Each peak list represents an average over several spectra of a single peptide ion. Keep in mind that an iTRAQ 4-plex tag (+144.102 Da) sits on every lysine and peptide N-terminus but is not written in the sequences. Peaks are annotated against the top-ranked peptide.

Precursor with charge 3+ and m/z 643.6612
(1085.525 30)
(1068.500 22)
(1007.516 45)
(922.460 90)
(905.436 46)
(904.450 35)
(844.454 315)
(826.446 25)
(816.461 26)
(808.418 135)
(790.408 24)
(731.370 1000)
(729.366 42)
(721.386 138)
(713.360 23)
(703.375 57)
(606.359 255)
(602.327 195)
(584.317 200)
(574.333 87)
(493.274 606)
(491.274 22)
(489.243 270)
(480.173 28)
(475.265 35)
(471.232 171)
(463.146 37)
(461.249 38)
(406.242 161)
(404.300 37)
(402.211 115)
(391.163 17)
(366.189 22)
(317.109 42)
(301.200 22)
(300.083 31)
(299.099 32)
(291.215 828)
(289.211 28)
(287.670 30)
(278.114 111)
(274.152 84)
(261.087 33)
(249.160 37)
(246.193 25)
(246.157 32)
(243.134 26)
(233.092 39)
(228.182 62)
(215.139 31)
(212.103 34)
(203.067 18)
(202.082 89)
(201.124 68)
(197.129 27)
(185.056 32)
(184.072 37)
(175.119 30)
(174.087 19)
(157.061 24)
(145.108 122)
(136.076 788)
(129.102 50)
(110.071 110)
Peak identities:
291.215	y1 +K
406.242	y2 +D
493.274	y3 +S
606.359	y4 +I
721.386	y5 +D
808.418	y6 +S
922.460	y7 +N
1085.525	y8 +Y
274.152	b1 +E
402.211	b2 +Q
489.243	b3 +S
602.327	b4 +I
731.370	b5 +E
844.454	b6 +I
1007.516	b7 +Y
475.265	y3-H2O
703.375	y5-H2O
790.408	y6-H2O
904.450	y7-H2O
905.436	y7-NH3
1068.500	y8-NH3
471.232	b3-H2O
584.317	b4-H2O
713.360	b5-H2O
826.446	b6-H2O
246.157	a1
461.249	a3
574.333	a4
816.461	a6
174.087	int(NS-CO)
184.072	int(NS-H2O)
185.056	int(SD-H2O)
201.124	int(SI)
202.082	int(NS)
203.067	int(SD)
215.139	int(IE-CO)
243.134	int(IE)
278.114	int(YN)
299.099	int(NSD-H2O)
317.109	int(NSD)
480.173	int(YNSD)
136.076	Y immonium
145.108	whole tag
Rank 1: EQSIEIYNSDISDK, probability 99%
Modified residues: only the fixed ones; Calculated monoisotopic mass: 1927.9618 Da; Intensity explained: 90%; From protein: Cytoadherence-linked asexual protein 3.1 (CLAG3.1, O77310); Protein's organism: Plasmodium falciparum; Order not fixed by the main ion series: none

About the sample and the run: Sample organism: Plasmodium falciparum. The experiment used HCD for fragmentation.